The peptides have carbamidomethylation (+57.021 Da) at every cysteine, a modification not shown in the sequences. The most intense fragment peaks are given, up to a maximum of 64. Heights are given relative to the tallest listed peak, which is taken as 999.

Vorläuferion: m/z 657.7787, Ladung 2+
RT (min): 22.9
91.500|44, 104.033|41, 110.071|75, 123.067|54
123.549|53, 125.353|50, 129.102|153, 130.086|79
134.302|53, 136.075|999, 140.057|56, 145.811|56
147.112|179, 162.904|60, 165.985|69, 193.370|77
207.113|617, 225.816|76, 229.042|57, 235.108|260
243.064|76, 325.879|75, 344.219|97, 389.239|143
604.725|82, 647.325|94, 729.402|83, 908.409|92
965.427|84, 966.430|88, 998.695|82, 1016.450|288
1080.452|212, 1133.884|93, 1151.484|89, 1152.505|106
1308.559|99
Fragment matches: 147.112 y1 +K; 908.409 y8; 965.427 y9 +G; 1080.452 y10 +D; 1151.484 y11 +A; 235.108 b2 +YA; 129.102 y1-H2O; 130.086 y1-NH3; 1016.450 y10-CH4SO; 207.113 a2; 136.075 imm(Y); 966.430 y9 13C
Plausible peptides:
  YADGEAVAEDM[Oxidation]K, 0.90
Theoretical neutral mass: 1313.5445 Da; Precursor error: -1.3 ppm; Backbone bonds with an ion: 5 of 11; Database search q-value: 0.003; Observed mass: 1313.543 Da; Peptide ends: one end was not made by the enzyme; Residues whose order the peaks leave open: E5-M11

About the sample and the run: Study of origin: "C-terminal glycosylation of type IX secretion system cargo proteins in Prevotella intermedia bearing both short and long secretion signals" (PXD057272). Biological source: Prevotella intermedia ATCC 25611 = DSM 20706. Protease: trypsin. Instrument | Orbitrap Fusion Lumos.